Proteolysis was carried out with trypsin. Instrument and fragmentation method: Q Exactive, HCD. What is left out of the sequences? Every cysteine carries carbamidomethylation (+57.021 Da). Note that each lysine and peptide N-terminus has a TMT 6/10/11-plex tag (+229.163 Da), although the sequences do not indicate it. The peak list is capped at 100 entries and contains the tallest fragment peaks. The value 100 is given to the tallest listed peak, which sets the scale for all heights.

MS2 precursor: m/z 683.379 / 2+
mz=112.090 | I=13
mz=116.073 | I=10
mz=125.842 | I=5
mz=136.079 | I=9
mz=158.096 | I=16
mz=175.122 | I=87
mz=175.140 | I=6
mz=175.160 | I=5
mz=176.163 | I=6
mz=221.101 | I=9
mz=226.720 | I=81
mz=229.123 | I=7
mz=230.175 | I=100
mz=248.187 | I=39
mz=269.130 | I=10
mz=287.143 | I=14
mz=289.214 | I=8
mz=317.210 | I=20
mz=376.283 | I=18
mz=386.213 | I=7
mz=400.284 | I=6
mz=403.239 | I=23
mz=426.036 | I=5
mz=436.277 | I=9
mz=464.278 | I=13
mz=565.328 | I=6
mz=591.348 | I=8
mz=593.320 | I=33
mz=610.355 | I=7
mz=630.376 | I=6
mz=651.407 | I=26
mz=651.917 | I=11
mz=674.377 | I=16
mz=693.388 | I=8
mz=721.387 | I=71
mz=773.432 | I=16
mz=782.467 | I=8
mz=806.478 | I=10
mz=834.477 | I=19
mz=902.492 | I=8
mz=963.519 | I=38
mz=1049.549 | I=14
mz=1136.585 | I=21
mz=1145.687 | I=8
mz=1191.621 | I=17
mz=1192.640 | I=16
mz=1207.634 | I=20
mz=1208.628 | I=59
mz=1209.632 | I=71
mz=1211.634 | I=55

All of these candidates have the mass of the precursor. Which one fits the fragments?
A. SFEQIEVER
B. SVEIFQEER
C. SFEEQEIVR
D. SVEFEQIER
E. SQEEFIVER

Candidate A: SFEQIEVER.

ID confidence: 0.99
Peak labels:
- immonium R-NH3, 112.090
- y1-NH3, 158.096
- y1, 175.122
- whole tag, 230.175
- y2-NH3, 287.143
- a1, 289.214
- b1, 317.210
- y3-NH3, 386.213
- y3, 403.239
- a2, 436.277
- b2, 464.278
- a3, 565.328
- b3, 593.320
- precursor-H2O^2, 674.377
- a4, 693.388
- b4, 721.387
- y6, 773.432
- a5, 806.478
- b5, 834.477
- b6, 963.519
- y8, 1049.549
- b8, 1191.621
- b8+i, 1192.640